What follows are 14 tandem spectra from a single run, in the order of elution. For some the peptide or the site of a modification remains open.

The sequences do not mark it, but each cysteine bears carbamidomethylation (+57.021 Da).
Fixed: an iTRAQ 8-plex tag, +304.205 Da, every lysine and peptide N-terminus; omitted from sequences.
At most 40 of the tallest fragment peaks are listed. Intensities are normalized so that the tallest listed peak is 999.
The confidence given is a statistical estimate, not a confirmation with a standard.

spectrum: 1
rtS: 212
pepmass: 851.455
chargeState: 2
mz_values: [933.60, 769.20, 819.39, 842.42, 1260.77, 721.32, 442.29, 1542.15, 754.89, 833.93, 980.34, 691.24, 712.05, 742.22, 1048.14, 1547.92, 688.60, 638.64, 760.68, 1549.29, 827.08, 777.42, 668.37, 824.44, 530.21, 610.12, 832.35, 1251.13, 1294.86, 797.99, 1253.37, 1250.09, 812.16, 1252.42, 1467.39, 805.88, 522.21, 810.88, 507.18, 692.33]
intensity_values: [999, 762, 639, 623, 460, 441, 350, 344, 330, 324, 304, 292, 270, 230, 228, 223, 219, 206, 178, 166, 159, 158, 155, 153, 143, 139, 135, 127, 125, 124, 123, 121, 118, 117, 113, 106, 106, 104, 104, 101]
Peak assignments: 442.29 is b1; 522.21 is y2; 721.32 is y4; 769.20 is b4; 842.42 is p-H2O^2; 933.60 is y6; 1260.77 is y9
Matches:
- HPDDPDAQAK: very likely, 85%
Mods: only the fixed ones
Theoretical neutral mass: 1700.8943 Da
Share of listed intensity explained: 37%
Bond coverage: 4 of 9
Organism: Saccharomyces cerevisiae

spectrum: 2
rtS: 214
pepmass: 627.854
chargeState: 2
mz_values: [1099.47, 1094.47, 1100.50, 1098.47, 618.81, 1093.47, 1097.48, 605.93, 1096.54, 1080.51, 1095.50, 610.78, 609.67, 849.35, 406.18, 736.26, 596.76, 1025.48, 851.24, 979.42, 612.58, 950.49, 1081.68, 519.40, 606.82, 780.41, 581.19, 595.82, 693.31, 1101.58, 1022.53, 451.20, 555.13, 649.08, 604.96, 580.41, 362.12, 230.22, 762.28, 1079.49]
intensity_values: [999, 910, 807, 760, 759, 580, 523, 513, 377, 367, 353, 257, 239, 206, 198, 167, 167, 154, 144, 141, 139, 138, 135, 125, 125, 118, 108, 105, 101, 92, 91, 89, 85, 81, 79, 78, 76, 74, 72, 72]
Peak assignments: none made
Matches: no peptide assigned

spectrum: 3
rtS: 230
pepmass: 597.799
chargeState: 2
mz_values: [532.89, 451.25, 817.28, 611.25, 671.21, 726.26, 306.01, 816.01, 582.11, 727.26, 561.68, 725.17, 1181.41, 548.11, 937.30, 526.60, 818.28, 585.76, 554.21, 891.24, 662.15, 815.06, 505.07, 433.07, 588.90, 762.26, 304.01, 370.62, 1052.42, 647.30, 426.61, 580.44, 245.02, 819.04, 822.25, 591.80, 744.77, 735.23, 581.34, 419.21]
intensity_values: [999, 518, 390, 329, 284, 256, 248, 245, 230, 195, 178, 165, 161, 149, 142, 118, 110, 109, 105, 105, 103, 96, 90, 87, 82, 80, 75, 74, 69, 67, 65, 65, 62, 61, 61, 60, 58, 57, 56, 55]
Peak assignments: 304.01 is y2; 433.07 is y3; 548.11 is y4; 588.90 is p-H2O^2; 647.30 is b3; 762.26 is b4; 891.24 is b5
Matches:
- LNDDEER: long shot, 35%

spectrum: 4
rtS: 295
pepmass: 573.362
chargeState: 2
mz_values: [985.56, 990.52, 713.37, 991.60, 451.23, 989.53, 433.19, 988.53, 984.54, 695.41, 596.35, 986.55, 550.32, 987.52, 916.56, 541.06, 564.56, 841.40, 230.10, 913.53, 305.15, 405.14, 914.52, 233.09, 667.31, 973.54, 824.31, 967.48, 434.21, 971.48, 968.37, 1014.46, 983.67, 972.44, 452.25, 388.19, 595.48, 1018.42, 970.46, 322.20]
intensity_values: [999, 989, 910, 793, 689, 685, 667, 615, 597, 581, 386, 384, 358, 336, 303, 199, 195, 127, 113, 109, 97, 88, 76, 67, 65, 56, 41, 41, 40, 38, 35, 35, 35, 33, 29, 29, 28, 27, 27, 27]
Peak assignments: none made
Matches: no reliable match

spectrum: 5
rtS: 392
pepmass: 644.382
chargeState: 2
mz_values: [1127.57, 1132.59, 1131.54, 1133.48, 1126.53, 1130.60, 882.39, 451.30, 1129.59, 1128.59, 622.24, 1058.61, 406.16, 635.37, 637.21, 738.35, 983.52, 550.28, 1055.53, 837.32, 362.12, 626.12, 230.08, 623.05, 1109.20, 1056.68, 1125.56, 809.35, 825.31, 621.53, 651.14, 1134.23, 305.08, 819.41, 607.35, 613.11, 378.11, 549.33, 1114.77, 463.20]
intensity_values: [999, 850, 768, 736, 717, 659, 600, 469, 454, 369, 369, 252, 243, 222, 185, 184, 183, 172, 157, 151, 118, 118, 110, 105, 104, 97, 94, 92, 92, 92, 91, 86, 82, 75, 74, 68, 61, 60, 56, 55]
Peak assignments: none made
Matches: not identified

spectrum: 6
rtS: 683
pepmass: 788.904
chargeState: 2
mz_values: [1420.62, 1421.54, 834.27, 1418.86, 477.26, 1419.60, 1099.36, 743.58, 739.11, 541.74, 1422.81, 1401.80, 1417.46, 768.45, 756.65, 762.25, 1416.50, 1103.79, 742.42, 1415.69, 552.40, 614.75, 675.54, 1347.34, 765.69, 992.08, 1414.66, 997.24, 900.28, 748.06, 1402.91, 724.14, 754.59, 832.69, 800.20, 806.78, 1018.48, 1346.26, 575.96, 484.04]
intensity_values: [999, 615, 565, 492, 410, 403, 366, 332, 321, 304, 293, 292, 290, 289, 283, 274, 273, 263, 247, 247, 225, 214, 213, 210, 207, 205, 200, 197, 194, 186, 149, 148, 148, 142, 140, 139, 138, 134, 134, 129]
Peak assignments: none made
Matches: unassigned

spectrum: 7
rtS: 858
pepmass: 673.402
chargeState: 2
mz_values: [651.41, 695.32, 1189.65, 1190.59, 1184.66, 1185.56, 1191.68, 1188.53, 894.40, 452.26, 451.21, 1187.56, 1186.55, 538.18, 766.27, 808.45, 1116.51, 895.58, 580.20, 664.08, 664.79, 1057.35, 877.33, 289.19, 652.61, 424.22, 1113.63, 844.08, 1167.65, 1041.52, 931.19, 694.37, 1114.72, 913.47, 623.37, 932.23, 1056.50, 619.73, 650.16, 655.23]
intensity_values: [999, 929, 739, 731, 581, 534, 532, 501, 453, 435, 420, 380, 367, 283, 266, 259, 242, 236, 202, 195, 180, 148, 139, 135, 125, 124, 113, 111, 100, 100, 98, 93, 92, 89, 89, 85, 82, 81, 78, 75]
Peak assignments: none made
Matches: no peptide assigned

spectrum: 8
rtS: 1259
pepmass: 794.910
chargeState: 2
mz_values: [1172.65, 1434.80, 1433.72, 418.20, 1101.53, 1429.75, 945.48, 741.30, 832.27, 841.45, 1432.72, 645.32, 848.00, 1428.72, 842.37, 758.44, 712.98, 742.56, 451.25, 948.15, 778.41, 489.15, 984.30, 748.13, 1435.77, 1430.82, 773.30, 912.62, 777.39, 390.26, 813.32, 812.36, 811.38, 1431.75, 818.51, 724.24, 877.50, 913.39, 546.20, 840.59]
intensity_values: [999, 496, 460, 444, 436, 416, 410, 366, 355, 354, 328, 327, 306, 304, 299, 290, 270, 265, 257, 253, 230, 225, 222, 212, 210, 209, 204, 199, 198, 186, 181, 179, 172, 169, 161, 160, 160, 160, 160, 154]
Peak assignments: none made
Matches: unknown

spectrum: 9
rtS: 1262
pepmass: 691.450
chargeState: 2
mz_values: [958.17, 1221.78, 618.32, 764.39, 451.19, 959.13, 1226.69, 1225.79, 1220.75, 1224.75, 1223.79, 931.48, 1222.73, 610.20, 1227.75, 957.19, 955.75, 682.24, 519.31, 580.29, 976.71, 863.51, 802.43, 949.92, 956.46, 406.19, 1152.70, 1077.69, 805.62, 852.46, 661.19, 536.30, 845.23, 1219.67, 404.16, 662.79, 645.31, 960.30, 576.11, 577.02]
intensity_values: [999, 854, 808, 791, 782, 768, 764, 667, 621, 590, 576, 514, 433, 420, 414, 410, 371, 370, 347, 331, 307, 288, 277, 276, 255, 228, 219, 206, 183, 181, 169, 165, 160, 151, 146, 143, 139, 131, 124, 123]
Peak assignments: 406.19 is b1; 451.19 is y1; 519.31 is b2; 580.29 is y2; 618.32 is b3; 682.24 is p-H2O^2; 764.39 is y4; 802.43 is b5; 863.51 is y5; 931.48 is b6; 976.71 is y6
Matches:
- TLVALEK: likely, 70%

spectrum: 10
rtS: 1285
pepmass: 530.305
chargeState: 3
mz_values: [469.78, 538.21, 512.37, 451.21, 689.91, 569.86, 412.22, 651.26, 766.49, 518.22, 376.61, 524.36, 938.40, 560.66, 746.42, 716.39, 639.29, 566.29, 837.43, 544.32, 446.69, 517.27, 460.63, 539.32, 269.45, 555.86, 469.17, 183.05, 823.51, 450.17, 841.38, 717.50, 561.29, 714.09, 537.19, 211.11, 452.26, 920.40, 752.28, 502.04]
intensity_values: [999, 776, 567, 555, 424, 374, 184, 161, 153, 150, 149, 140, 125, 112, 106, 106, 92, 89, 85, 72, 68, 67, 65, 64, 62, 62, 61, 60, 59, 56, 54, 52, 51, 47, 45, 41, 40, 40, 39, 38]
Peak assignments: none made
Matches: not identified

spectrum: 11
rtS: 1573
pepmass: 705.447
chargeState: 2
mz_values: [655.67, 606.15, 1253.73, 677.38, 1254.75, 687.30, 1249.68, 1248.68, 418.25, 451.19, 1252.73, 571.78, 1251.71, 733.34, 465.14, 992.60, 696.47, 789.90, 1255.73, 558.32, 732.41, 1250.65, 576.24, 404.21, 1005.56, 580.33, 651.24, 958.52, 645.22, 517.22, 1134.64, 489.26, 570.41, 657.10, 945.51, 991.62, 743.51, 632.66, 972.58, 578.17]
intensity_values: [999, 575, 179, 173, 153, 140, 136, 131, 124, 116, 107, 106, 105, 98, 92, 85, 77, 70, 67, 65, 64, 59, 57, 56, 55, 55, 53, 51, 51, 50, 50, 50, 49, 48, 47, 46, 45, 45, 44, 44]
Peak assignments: none made
Matches: none found

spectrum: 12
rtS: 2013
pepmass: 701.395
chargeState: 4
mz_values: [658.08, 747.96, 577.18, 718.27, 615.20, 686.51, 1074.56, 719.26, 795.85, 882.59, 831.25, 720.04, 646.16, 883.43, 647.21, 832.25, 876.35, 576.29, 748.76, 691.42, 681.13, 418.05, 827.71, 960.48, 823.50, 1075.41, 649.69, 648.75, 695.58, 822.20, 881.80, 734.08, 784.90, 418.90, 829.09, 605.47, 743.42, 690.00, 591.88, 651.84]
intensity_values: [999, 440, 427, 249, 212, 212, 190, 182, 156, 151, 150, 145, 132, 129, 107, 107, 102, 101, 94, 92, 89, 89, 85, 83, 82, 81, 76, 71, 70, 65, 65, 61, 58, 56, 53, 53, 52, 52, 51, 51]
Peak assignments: none made
Matches: no peptide assigned

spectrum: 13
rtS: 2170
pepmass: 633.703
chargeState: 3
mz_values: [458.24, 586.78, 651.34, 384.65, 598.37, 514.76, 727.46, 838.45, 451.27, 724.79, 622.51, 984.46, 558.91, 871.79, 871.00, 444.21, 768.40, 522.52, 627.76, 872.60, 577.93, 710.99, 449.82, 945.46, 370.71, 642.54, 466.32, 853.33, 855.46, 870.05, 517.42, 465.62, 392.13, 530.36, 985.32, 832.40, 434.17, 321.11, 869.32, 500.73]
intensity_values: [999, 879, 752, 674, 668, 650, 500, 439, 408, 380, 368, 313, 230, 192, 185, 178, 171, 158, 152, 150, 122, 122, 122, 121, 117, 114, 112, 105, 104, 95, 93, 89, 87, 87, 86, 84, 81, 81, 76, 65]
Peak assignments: none made
Matches: no reliable match

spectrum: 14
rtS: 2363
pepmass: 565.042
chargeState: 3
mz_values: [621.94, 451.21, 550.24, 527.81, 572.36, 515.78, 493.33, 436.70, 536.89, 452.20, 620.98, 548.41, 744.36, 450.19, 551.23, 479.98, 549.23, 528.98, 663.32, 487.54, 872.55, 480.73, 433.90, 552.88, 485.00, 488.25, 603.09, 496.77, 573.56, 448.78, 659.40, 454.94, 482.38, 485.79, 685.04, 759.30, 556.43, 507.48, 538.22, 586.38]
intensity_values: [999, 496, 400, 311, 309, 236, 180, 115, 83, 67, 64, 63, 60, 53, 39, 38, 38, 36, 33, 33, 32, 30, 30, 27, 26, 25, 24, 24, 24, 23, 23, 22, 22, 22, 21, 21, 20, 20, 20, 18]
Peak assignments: 436.70 is b5^2; 451.21 is y1; 452.20 is y1+i; 493.33 is b6^2; 527.81 is b7-H2O^2; 536.89 is b7^2; 550.24 is y2; 551.23 is y2+i; 572.36 is b8^2; 621.94 is b9^2; 759.30 is b4; 872.55 is b5
Matches:
- ILVEILSAVK: very likely, 85%
Mods: only the fixed ones
Theoretical neutral mass: 1692.1011 Da
Share of listed intensity explained: 74%
Bond coverage: 6 of 9
Organism: Saccharomyces cerevisiae

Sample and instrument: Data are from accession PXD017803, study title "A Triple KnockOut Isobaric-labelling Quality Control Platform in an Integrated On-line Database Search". Sample source (organism): Saccharomyces cerevisiae. The study presents a quality control platform for isobaric-tag (TMTpro) quantification built on a Triple Knock-Out yeast digest standard, in which knockout channels reveal ratio compression from ion interference. Labelled standard digests are acquired with different acquisition methods to compare interference and instrument performance. Digestion: trypsin. Precursor fragmentation: CID. Fragment m/z values are accurate only to about 0.5.